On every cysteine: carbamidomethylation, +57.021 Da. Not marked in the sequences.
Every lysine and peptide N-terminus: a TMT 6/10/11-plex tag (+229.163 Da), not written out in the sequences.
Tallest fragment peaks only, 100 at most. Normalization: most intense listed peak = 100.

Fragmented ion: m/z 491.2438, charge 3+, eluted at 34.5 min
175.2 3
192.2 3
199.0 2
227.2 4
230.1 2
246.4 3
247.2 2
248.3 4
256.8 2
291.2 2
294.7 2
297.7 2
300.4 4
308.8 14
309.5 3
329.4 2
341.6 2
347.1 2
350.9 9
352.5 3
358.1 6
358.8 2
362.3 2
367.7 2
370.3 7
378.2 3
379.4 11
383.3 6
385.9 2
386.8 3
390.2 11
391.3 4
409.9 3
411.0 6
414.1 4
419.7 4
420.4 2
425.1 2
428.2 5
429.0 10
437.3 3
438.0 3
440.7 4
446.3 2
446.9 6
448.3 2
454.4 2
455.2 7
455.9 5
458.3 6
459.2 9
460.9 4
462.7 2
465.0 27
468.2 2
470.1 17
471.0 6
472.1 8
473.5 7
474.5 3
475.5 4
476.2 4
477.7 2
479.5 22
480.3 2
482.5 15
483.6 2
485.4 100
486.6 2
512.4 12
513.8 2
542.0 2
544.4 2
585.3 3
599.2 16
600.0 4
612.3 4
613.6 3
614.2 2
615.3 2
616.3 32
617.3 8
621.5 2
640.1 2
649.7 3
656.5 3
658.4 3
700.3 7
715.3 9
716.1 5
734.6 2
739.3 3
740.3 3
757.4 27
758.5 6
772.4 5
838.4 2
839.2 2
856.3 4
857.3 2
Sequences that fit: {"CPEVGTSEHAR": "confident, 99%"}
Formula: C57[13C]4H99N18[15N]O21S | Calculated mass: 1470.7088 Da | Bonds covered: 8 of 10 | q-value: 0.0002 | Species: Paratrimastix pyriformis
Peaks accounted for:
y1: 175.2
y3: 383.3
y4: 512.4
y5: 599.2
y6: 700.3
y6++: 350.9
y7: 757.4
y7++: 379.4
y8: 856.3
y8++: 429.0
b1: 390.2
b3: 616.3
b3++: 308.8
b4: 715.3
b5: 772.4
a2: 459.2
precursor-H2O+++: 485.4
b1 iso1: 391.3
y5 iso1: 600.0
b3 iso1: 617.3
b4 iso1: 716.1
y7 iso1: 758.5
y8 iso1: 857.3

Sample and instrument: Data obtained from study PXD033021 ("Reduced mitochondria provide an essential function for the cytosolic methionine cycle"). The sample analysed here came from Paratrimastix pyriformis. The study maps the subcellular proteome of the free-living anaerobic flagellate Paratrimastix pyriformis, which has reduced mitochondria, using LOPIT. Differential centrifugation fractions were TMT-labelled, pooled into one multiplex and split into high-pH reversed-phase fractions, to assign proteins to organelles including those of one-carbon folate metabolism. Recorded for this sample: material: cells; tmt channels: differential centrifugation subcellular fractions (LOPIT). Proteolysis: trypsin. The fragmentation method was CID, and the measurements were made on Orbitrap Fusion. The fragment scans are low resolution (about ±0.5 m/z).